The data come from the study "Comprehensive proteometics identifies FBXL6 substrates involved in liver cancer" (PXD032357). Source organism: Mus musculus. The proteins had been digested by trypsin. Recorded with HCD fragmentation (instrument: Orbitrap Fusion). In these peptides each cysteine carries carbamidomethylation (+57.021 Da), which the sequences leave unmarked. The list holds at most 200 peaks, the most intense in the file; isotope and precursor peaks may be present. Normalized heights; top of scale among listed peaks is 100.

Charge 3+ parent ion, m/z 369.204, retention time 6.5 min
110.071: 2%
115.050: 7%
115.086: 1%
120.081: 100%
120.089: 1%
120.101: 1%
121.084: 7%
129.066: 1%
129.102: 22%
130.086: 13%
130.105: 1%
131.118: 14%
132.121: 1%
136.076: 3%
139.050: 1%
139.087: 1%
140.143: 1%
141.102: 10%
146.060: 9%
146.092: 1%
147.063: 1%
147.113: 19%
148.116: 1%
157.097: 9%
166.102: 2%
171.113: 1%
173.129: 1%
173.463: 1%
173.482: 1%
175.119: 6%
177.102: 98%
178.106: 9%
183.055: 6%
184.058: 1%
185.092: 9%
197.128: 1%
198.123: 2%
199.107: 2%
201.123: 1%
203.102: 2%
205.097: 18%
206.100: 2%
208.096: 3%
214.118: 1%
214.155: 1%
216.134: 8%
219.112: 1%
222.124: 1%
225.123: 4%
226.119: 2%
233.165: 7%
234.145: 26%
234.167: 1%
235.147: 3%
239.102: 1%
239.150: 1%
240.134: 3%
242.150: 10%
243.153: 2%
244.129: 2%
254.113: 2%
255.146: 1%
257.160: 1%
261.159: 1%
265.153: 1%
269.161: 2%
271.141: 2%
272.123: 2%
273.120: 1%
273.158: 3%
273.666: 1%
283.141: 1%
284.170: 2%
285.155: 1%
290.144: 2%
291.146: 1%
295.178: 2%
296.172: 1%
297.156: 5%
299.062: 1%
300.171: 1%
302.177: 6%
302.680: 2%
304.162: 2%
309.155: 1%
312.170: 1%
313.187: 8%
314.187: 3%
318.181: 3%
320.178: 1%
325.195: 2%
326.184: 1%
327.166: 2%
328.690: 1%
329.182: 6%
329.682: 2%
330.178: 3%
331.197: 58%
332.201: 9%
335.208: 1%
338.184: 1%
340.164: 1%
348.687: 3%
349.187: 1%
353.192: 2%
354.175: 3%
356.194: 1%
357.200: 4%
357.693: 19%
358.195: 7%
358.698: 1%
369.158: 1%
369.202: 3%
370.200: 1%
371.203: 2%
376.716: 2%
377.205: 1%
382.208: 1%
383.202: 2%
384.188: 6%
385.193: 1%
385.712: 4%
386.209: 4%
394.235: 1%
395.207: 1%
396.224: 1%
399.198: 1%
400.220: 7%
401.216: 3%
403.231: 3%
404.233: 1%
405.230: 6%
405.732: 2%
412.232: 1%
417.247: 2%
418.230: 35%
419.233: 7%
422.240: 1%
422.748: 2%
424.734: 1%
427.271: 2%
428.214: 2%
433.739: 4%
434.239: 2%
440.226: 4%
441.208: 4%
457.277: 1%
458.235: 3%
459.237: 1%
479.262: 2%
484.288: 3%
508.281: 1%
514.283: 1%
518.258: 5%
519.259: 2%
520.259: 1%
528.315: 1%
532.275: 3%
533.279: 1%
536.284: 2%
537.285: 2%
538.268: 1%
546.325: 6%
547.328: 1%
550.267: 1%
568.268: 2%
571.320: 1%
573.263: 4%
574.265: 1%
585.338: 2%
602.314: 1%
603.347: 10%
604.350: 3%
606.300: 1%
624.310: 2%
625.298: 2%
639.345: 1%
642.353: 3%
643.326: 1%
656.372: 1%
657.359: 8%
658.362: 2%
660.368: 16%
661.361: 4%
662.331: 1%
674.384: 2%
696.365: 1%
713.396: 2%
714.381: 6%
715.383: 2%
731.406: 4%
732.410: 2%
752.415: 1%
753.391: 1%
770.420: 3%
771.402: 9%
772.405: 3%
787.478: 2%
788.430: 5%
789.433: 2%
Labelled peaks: 147.113 -> y1, 234.145 -> y2, 331.197 -> y3, 166.102 -> y3++, 418.230 -> y4, 660.368 -> y5, 788.430 -> y6, 205.097 -> b2, 318.181 -> b3, 129.102 -> y1-H2O, 130.086 -> y1-NH3, 216.134 -> y2-H2O, 313.187 -> y3-H2O, 157.097 -> y3-H2O++, 400.220 -> y4-H2O, 642.353 -> y5-H2O, 770.420 -> y6-H2O, 771.402 -> y6-NH3, 385.712 -> y6-H2O++, 300.171 -> b3-H2O, 177.102 -> a2, 369.202 -> precursor+++, 185.092 -> internal SP, 214.155 -> internal LQ-CO, 233.165 -> internal FL-CO, 242.150 -> internal LQ, 254.113 -> internal SPS-H2O, 261.159 -> internal FL, 272.123 -> internal SPS, 330.178 -> internal K(gg)S, 371.203 -> internal QK(gg), 440.226 -> internal QK(gg)S-H2O, 458.235 -> internal QK(gg)S, 484.288 -> internal LQK(gg), 571.320 -> internal LQK(gg)S, 120.081 -> imm F, 121.084 -> imm F 13C, 130.105 -> y1-H2O 13C, 148.116 -> y1 13C, 178.106 -> a2 13C, 206.100 -> b2 13C, 234.167 -> internal FL-CO 13C, 235.147 -> y2 13C, 243.153 -> internal LQ 13C, 332.201 -> y3 13C, 419.233 -> y4 13C, 459.237 -> internal QK(gg)S 13C, 772.405 -> y6-NH3 13C, 789.433 -> y6 13C
Candidate: GFLQK(gg)SPSK (confidence 99%)
Modified residues: a diglycine remnant of ubiquitin on K5
Chemical formula: C49H80N14O15
Explained intensity: 61%
Backbone bonds with an ion: 7 of 8
Protein match: Sodium-coupled neutral amino acid transporter 3 (Slc38a3, Q9DCP2)
Position in protein: 46-54
Taxon: Mus musculus